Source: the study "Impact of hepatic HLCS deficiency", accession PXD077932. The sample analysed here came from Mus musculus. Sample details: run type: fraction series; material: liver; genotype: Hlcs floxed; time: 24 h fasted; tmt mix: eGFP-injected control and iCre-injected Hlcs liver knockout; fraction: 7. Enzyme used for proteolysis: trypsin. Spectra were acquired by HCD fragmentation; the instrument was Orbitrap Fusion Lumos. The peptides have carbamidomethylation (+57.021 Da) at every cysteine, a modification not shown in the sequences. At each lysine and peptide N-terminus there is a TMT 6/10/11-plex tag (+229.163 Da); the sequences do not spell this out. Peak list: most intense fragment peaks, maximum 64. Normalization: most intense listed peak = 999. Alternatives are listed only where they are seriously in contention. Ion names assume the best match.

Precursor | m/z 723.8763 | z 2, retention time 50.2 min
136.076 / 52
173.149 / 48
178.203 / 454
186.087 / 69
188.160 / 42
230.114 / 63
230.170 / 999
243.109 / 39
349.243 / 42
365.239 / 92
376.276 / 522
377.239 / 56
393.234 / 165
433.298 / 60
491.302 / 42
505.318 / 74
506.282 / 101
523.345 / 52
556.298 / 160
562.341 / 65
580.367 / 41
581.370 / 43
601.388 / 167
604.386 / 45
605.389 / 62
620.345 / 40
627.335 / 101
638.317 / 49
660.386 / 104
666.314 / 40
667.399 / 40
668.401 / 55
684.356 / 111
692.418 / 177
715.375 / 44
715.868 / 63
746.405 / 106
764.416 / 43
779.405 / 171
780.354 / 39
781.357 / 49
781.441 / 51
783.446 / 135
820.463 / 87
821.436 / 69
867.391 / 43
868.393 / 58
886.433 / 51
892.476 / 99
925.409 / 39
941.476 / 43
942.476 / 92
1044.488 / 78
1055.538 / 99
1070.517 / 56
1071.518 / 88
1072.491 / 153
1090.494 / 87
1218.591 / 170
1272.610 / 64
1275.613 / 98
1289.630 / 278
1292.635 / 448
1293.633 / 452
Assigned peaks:
230.170: tag ion
376.276: y1
506.282: b2
1070.517: y7
377.239: b1
523.345: y2
781.441: y5
638.317: a3
941.476: y6
764.416: y5-NH3
867.391: b5
349.243: a1
580.367: y3
667.399: y4
666.314: b3
780.354: b4
Match: FECNSGFK
Match probability: 0.99
Chemical formula: C59[13C]8H101N13[15N]2O18S
Theoretical neutral mass: 1445.7379 Da
Precursor error: +0.1 ppm
Matched intensity: 29%
Cleavages seen: 7 of 7
From protein: Complement factor H (Cfh, P06909)
Residues: 176-183
Species: Mus musculus
Order not shown by the fragments: none